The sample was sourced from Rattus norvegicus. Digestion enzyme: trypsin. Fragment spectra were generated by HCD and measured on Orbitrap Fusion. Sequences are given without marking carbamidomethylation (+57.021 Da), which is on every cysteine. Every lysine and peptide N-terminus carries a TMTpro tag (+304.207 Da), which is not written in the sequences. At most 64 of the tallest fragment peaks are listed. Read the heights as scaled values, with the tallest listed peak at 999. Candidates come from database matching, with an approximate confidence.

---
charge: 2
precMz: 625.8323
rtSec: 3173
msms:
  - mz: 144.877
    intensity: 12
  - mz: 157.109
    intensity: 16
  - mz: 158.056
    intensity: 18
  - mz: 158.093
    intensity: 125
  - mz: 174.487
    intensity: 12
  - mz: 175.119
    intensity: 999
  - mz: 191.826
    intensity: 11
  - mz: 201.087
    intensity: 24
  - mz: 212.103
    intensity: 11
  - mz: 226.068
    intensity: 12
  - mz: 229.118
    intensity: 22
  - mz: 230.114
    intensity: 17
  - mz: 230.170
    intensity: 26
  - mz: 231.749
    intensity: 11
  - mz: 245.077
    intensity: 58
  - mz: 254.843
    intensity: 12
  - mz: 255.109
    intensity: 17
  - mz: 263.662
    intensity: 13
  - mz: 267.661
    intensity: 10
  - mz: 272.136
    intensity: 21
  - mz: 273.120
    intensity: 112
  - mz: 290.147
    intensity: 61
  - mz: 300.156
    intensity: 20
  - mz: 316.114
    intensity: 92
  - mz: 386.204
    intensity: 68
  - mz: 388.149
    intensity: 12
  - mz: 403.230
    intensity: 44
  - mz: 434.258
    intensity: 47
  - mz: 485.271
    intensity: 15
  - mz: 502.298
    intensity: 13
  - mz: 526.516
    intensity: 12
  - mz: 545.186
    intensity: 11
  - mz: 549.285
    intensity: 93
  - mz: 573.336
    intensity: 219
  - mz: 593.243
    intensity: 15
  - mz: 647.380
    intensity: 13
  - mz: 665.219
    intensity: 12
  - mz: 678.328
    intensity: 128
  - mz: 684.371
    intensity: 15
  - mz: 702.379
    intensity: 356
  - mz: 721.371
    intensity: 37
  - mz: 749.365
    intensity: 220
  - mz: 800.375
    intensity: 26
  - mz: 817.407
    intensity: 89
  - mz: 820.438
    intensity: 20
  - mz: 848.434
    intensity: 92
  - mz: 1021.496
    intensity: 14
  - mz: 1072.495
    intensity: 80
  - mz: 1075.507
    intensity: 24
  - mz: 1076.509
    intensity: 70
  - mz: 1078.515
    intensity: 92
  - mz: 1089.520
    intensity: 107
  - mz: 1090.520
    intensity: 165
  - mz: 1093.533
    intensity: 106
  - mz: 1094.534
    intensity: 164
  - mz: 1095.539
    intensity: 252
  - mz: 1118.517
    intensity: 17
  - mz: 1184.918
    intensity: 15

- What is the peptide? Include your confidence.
  1. EDEAVLDR (confidence 99%)

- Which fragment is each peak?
  y1-H2O+: 157.11
y1-NH3+: 158.09
y1+: 175.12
EA internal: 201.09
LD internal: 229.12
DE internal: 245.08
y2-H2O+: 272.14
y2-NH3+: 273.12
y2+: 290.15
EAV internal: 300.16
DEA internal: 316.11
y3-NH3+: 386.20
y3+: 403.23
b1+: 434.26
y4-NH3+: 485.27
y4+: 502.30
b2+: 549.29
y5+: 573.34
b3+: 678.33
y6-H2O+: 684.37
y6+: 702.38
a4+: 721.37
b4+: 749.37
y7-NH3+: 800.38
y7+: 817.41
a5+: 820.44
b5+: 848.43

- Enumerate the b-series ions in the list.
  b1, b2, b3, b4 and b5.